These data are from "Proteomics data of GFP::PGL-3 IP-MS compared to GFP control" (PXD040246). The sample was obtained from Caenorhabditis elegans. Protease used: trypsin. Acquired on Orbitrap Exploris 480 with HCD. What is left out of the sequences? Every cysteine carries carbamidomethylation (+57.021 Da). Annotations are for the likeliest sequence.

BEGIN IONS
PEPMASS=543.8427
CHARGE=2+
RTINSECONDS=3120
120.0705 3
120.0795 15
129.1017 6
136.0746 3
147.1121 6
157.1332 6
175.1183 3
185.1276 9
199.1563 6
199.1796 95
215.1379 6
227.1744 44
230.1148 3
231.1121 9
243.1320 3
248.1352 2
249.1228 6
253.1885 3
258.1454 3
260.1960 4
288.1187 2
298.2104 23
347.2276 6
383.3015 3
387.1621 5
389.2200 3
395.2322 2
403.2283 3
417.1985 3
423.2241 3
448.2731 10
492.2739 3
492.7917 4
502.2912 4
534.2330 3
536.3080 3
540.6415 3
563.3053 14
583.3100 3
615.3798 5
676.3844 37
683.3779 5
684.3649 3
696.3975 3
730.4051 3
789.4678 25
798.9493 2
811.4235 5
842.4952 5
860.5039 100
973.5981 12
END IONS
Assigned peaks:
y1 +K	147.1121
y2 +L	260.1960
y3 +S	347.2276
y4 +T	448.2731
y5 +D	563.3053
y6 +L	676.3844
y7 +L	789.4678
y8 +A	860.5039
b2 +LL	227.1744
b3 +A	298.2104
y1-H2O	129.1017
y8-H2O	842.4952
a2	199.1796
internal LA-CO	157.1332
internal LA	185.1276
internal LDTS	417.1985
Possible peptides:
1) LLALLDTSLK 99%
Formula: C50H91N11O15 | Explained intensity: 73% | Species: Caenorhabditis elegans | Measured neutral mass: 1085.671 Da